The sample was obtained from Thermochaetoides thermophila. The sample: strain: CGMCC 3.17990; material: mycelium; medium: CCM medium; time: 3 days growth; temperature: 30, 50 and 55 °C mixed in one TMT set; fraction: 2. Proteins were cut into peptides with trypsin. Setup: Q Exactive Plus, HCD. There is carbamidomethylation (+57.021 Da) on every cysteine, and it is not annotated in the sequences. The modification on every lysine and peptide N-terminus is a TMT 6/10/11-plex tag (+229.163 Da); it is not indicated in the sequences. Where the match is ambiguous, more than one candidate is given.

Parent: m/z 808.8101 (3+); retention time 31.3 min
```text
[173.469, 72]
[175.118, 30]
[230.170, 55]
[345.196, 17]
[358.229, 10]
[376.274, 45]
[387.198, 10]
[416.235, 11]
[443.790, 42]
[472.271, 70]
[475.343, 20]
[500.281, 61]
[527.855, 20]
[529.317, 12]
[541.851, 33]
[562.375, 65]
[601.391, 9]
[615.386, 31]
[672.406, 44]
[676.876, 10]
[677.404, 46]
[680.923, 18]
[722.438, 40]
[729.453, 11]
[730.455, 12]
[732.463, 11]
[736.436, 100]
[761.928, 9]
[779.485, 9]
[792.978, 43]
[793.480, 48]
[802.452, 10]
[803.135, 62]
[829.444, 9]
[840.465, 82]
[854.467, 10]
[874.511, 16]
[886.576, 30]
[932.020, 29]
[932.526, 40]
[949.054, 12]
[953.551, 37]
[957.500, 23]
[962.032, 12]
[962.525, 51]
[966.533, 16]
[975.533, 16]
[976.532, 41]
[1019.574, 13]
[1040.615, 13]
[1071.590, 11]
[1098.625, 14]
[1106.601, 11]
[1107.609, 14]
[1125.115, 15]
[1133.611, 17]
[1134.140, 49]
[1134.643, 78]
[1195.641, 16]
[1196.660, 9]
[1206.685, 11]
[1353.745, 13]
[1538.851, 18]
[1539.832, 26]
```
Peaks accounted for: 376.274: y1 +K, 475.343: y2 +V, 562.375: y3 +S, 677.404: y4 +D, 840.465: y5 +Y, 953.551: y6 +L, 1195.641: y8 +NQ, 1538.851: y11 +PVF, 1040.615: y14++ +ALK, 345.196: b1 +D, 416.235: b2 +A, 529.317: b3 +L, 886.576: b4 +K, 443.790: b4++, 541.851: b6++ +PV, 615.386: b7++ +F, 672.406: b8++ +N, 736.436: b9++ +Q, 792.978: b10++ +L, 874.511: b11++ +Y, 932.020: b12++ +D, 975.533: b13++ +S, 966.533: b13-H2O++, 803.135: prec-NH3+++, 230.170: intact tag, 793.480: b10++ isotope, 932.526: b12++ isotope
Candidate: DALKPVFNQLYDSVK (confidence 0.99)
Mods: only the fixed ones
Elemental formula: C104[13C]12H185N22[15N]3O30
Calculated mass: 2423.4033 Da
Explained intensity: 54%
Protein match: Ketol-acid reductoisomerase, mitochondrial (CTHT_0051680, G0SDG3)
Organism: Chaetomium thermophilum
Observed mass: 2423.408 Da